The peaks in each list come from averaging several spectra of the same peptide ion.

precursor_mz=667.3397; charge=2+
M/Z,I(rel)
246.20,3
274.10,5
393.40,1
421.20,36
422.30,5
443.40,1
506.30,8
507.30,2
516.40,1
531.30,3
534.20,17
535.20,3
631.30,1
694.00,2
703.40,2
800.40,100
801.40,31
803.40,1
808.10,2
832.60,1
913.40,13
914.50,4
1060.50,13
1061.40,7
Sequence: C(cam)LFIPGDWLGR (99%)
PTMs: carbamidomethylation on C1 | Intensity explained: 95% | Cleavages seen: 5 of 10 | Protein match: Regulatory ATPase RavA (ravA, P31473) | Species: Escherichia coli | Order not fixed by the main ion series: C1-L2, G6-D7, W8-R11
Peak annotations: 246.20 a2, 274.10 b2, 421.20 b3, 422.30 b3 13C, 506.30 a4, 531.30 y4, 534.20 b4, 535.20 b4 13C, 631.30 b5, 800.40 y7, 801.40 y7 13C, 803.40 b7, 913.40 y8, 914.50 y8 13C, 1060.50 y9, 1061.40 y9 13C

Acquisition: The sample was prepared from Escherichia coli. Fragmentation technique: CID. Fragment tolerance: 0.5 m/z.